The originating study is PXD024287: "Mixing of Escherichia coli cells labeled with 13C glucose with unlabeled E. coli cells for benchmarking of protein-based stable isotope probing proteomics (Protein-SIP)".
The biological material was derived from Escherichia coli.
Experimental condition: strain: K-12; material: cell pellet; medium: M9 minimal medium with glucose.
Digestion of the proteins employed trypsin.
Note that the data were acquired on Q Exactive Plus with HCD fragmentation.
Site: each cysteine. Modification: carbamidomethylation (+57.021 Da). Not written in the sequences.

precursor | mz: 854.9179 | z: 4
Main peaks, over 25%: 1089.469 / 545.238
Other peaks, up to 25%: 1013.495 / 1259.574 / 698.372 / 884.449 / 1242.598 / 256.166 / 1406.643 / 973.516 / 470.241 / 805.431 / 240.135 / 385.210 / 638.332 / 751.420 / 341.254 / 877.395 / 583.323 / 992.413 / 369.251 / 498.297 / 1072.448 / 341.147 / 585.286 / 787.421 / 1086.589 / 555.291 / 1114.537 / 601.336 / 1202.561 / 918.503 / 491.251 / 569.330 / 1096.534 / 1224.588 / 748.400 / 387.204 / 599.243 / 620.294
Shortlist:
1) LAAIEAEWETQPAPAAFTLFGIPDQEEETNK - 0.99
PTMs: none | Molecular formula: C154H230N36O52 | Calculated mass: 3415.6460 Da | Mass error: -1.0 ppm | Explained intensity: 82% | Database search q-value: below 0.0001 | From protein: Cytochrome bd-I ubiquinol oxidase subunit 1 (cydA, P0ABJ9) | Precursor neutral mass: 3415.642 Da
Ion assignments:
- y9, 1089.469
- y9^2, 545.238
- b9, 1013.495
- y11, 1259.574
- b7, 698.372
- b8, 884.449
- b11, 1242.598
- b3, 256.166
- y12, 1406.643
- int. APA, 240.135
- int. AAIE, 385.210
- a4, 341.254
- y7, 877.395
- y8, 992.413
- b4, 369.251
- b5, 498.297
- y9-NH3, 1072.448
- int. PDQ, 341.147
- int. PAPAAF, 555.291
- b10, 1114.537
- int. PAAFTL, 601.336
- y10, 1202.561
- y4, 491.251
- b6, 569.330
- b10-H2O, 1096.534
- b11-H2O, 1224.588
- int. PAAF, 387.204
- y5, 620.294